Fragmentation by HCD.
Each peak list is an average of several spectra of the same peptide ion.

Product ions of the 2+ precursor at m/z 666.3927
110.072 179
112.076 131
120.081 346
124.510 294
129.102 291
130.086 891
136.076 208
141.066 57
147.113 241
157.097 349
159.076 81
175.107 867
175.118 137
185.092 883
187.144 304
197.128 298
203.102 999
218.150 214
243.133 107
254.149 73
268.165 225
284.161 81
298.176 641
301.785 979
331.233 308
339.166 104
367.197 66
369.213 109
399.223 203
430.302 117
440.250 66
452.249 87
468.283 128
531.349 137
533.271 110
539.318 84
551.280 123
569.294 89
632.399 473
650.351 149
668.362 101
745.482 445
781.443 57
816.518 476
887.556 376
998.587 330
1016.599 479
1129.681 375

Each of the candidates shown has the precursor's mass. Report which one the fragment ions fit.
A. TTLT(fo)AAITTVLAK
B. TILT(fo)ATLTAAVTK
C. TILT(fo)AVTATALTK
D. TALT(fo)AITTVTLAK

A fits best. Matching the b and y ions to the spectrum gives 12 for A, 1 for B, 1 for C and 5 for D.

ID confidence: very strong
Matched peaks: 129.102: y1-18, 130.086: y1-17, 147.113: y1, 175.107: a2, 185.092: b2-18, 203.102: b2, 218.150: y2, 243.133: internal LT(fo), 298.176: b3-18, 331.233: y3, 430.302: y4, 531.349: y5, 569.294: b6-18, 632.399: y6, 745.482: y7, 816.518: y8, 887.556: y9, 998.587: y10-18, 1016.599: y10, 1129.681: y11